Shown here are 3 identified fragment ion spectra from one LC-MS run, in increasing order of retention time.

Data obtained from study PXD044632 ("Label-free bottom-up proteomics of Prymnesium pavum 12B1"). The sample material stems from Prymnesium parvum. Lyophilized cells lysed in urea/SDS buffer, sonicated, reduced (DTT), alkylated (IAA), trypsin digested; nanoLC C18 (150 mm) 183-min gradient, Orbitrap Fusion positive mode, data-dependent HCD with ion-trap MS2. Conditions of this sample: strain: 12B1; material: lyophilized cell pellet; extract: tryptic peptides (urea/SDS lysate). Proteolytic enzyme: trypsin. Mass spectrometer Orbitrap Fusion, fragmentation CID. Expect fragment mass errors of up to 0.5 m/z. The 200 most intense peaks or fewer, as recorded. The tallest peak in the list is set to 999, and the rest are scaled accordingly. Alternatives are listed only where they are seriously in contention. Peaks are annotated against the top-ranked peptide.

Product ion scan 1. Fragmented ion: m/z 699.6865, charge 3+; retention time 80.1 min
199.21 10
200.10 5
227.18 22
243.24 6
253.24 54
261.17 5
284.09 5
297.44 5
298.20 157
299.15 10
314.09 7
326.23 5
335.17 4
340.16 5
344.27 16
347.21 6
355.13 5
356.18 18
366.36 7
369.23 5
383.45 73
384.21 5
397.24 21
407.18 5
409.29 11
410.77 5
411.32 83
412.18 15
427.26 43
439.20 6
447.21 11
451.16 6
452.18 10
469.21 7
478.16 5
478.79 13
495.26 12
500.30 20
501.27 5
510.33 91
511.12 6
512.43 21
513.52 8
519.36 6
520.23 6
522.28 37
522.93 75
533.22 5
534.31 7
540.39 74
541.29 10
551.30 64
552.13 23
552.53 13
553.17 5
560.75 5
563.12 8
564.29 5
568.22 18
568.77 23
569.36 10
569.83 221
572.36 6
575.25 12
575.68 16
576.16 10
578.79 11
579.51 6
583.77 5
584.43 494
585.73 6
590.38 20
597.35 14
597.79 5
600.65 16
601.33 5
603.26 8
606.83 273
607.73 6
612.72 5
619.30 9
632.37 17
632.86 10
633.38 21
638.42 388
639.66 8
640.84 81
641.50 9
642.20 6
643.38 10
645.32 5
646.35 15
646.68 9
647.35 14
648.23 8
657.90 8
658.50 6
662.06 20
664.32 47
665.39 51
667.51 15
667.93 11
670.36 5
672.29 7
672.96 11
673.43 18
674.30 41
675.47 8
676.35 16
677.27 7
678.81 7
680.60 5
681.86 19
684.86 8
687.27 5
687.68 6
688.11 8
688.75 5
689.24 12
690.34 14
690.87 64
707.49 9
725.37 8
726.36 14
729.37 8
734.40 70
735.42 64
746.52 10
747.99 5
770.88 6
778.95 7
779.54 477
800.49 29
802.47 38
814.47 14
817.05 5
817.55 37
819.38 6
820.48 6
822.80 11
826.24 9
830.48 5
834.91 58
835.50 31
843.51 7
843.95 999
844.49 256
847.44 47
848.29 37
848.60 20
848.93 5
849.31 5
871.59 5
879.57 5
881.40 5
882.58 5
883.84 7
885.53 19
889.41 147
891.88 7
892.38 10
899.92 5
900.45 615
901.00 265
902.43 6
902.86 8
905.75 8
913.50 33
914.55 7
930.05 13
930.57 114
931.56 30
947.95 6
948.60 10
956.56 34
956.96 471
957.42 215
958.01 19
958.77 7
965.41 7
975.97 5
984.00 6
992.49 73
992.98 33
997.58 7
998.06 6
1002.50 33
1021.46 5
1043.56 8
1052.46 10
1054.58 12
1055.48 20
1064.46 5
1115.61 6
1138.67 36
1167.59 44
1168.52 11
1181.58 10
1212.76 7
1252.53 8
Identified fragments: 843.95 (y16++), 900.45 (y17++), 584.43 (y12++), 779.54 (y15++), 956.96 (y18++), 638.42 (y18+++), 298.20 (b3+), 930.57 (b8+), 411.32 (b4+), 640.84 (y13++), 540.39 (b5+), 992.49 (y19++), 834.91 (y16-H2O++), 1167.59 (y12+), 802.47 (y9-NH3+), 522.28 (b5-H2O+), 817.55 (b7+), 956.56 (y10+), 913.50 (b8-NH3+), 931.56 (b8+ isotope), 800.49 (b7-NH3+), 412.18 (b4+ isotope), 1168.52 (y12+ isotope), 541.29 (b5+ isotope), 914.55 (b8-NH3+ isotope)
Match: LALIEYNIPNHESGVGGADK, probability 99%

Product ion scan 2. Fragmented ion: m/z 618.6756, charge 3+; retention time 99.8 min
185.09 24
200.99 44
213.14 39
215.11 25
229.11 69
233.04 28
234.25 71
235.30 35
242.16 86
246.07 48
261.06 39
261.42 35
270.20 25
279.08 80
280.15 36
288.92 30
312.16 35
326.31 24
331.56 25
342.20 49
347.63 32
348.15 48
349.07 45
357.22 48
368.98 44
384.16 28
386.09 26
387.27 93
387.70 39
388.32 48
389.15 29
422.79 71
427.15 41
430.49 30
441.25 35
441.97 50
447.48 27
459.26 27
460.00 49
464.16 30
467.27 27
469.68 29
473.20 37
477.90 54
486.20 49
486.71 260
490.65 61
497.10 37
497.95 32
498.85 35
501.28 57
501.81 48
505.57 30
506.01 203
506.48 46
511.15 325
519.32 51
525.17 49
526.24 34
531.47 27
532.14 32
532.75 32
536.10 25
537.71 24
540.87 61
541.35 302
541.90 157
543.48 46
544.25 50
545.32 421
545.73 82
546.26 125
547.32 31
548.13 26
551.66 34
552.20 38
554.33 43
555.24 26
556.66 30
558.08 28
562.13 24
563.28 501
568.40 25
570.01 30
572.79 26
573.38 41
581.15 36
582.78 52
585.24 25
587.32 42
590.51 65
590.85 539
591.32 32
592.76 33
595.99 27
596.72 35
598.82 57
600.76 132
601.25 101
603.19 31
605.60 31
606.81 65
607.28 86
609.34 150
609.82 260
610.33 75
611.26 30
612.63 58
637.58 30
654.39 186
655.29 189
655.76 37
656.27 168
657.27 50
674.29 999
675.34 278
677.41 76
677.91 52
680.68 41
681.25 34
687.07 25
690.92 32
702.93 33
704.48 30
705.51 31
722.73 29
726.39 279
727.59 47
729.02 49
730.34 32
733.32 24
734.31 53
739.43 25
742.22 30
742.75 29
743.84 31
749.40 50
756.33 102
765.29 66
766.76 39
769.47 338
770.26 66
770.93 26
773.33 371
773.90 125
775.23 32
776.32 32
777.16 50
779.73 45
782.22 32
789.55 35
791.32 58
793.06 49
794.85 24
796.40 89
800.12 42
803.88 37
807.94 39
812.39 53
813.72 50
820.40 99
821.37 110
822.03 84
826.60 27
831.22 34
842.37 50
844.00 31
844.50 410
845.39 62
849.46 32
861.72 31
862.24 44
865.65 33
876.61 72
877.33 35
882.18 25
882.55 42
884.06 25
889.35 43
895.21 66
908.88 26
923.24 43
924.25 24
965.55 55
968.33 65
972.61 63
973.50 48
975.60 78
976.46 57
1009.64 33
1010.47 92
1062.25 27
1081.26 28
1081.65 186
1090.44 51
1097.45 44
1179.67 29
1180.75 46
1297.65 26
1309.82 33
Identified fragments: 674.29 (y6+), 590.85 (b11++), 545.32 (y5+), 844.50 (y8+), 773.33 (y7+), 769.47 (b7+), 541.35 (b5+ or b10++), 675.34 (y6+ isotope), 486.71 (y9++), 506.01 (b9++), 655.29 (b12++), 654.39 (b6+), 1081.65 (b10+), 600.76 (y11++), 821.37 (y15++), 387.27 (y7++), 1010.47 (b9+), 234.25 (y2+), 972.61 (y9+), 845.39 (y8+ isotope), 973.50 (y9+ isotope), 1180.75 (b11+), 882.55 (b8+), 213.14 (b2+), 1309.82 (b12+), 326.31 (b3+)
Match: LVLTNIDIQAVEPVDSK, probability 99%

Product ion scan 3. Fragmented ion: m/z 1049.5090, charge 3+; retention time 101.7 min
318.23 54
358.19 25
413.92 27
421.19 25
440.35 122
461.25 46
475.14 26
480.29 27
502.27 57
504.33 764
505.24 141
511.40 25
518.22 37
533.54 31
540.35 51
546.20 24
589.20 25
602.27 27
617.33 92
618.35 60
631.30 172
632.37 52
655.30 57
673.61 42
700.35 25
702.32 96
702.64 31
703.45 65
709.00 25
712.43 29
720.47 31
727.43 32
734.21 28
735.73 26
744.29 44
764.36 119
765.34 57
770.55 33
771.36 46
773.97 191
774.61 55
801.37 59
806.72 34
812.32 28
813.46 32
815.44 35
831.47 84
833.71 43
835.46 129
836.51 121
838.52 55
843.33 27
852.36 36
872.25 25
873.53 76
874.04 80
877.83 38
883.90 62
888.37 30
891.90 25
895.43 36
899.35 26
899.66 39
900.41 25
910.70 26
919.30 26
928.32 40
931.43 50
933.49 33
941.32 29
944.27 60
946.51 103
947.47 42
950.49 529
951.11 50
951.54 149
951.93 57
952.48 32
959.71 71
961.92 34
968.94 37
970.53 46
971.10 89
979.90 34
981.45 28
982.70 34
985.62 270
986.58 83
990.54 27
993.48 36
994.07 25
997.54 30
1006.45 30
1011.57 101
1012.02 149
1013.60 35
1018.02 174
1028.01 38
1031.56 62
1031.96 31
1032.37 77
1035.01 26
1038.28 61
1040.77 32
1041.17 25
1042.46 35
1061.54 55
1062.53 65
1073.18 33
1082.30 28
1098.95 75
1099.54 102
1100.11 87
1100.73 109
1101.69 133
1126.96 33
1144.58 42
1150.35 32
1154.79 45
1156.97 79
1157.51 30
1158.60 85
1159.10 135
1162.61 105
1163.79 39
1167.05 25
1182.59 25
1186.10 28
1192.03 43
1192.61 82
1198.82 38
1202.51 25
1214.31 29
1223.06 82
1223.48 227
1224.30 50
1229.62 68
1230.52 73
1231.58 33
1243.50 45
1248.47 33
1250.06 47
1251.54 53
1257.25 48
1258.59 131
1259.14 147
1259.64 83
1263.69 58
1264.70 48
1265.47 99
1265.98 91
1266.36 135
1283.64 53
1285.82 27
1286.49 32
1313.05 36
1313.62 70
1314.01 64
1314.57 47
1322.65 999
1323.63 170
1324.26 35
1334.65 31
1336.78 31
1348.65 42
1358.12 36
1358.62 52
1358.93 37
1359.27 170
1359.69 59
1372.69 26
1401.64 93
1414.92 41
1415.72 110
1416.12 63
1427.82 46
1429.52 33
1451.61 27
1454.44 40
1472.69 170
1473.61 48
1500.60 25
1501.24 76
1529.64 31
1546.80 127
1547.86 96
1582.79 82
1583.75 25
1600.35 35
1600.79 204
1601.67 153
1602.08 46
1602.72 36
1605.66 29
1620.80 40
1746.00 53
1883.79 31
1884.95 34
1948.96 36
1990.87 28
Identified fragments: 504.33 (y4+), 950.49 (y8+), 1223.48 (y23++), 1600.79 (b16+), 773.97 (y14++), 631.30 (b6+), 1472.69 (b15+), 1601.67 (b16+ isotope), 505.24 (y4+ isotope), 1258.59 (y24++ or a13+), 835.46 (y7+), 1546.80 (y14+), 764.36 (y6+), 1162.61 (y10+), 946.51 (b9+), 1265.47 (b25++), 1547.86 (y14+ isotope), 702.32 (b7+), 1401.64 (b14+), 617.33 (y5+), 1158.60 (b11+ or y22++), 831.47 (b8+), 1582.79 (b16-H2O+), 1229.62 (b12+), 1031.56 (y9-H2O+), 1263.69 (y11+), 765.34 (y6+ isotope), 502.27 (b5+), 1061.54 (b10+), 318.23 (b3+), 1746.00 (y16+), 1358.62 (y26++), 1264.70 (y11+ isotope), 1473.61 (b15+ isotope), 947.47 (b9+ isotope), 1144.58 (y10-H2O+), 1163.79 (y10+ isotope), 1884.95 (b19+ isotope), 813.46 (b8-H2O+), 1883.79 (b19+), 1334.65 (y12+)
Match: AFVIAEAEDDPAGDAKPDATLVDAM[+15.9949]LPLM[+15.9949]K, probability 99%